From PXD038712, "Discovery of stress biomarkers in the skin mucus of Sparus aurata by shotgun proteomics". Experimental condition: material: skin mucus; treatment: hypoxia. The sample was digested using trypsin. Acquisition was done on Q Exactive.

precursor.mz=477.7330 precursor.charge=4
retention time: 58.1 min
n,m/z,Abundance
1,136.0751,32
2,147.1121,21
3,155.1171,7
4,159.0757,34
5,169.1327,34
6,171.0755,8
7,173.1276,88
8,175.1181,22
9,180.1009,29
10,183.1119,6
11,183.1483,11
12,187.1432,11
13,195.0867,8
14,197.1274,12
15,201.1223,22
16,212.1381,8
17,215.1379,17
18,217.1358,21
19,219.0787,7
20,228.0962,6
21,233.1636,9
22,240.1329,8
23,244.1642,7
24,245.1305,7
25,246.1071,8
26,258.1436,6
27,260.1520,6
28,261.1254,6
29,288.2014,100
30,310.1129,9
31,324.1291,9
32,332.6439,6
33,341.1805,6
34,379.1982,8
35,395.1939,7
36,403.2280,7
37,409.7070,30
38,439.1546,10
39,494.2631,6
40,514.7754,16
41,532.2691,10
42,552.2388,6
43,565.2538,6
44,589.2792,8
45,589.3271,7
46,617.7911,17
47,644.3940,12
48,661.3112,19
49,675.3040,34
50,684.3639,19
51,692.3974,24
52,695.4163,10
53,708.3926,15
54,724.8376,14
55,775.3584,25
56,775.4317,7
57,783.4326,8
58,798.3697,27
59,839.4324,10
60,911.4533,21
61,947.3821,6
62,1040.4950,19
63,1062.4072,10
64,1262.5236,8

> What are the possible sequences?
1. TGSITVDGHELHEEDLR, 99%

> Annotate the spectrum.
159.0757  b2
175.1181  y1
228.0962  b3-H2O
240.1329  GSI-H2O internal
246.1071  b3
258.1436  GSI internal
288.2014  y2
310.1129  DGH internal
324.1291  GHE internal
341.1805  b4-H2O
403.2280  y3
439.1546  DGHE internal
532.2691  y4
589.2792  y9 2+
617.7911  y10 2+
661.3112  y5
675.3040  y11 2+
724.8376  y12 2+
775.3584  y13 2+
798.3697  y6
911.4533  y7
1040.4950  y8

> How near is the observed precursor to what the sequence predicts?
m/z calculated: 477.7328. Resulting error: +0.4 ppm.

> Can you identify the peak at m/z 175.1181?
The signal at m/z 175.1181 is annotated y1: the last residue (R), charge 1+.

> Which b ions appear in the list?
b2 and b3.